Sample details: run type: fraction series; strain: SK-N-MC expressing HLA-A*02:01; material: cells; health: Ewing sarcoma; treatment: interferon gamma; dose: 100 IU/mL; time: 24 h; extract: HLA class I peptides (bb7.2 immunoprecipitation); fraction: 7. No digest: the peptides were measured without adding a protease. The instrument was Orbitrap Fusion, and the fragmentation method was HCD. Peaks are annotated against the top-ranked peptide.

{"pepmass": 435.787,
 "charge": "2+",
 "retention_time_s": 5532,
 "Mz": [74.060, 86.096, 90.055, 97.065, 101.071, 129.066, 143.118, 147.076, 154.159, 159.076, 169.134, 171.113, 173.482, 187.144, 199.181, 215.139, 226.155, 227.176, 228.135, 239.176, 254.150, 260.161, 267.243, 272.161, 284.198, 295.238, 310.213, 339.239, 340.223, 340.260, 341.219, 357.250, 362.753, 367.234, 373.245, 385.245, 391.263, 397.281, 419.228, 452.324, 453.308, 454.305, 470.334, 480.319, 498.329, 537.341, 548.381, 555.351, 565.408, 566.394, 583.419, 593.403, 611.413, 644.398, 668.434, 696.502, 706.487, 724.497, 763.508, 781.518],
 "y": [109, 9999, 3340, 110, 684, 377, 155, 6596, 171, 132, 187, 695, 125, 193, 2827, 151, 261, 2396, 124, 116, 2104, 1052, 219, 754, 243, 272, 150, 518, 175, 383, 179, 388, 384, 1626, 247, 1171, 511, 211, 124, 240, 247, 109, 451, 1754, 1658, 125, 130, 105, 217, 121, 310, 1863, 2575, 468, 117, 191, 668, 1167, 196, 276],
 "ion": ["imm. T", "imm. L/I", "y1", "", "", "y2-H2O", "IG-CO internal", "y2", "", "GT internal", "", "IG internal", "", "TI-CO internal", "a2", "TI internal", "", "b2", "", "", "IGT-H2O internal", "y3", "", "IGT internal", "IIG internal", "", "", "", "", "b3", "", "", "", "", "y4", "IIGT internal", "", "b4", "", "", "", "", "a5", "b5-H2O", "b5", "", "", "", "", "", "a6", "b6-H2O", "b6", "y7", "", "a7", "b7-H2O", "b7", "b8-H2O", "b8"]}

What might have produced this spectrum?
IIIGTIIGA (prob. 0.98)

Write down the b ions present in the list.
b2, b3, b4, b5, b6, b7 and b8.

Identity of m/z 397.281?
For m/z 397.281, the assignment is b4: the first 4 residues (IIIG), charge 1+.

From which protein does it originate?
Cystine/glutamate transporter (SLC7A11, Q9UPY5), residues 52 to 60.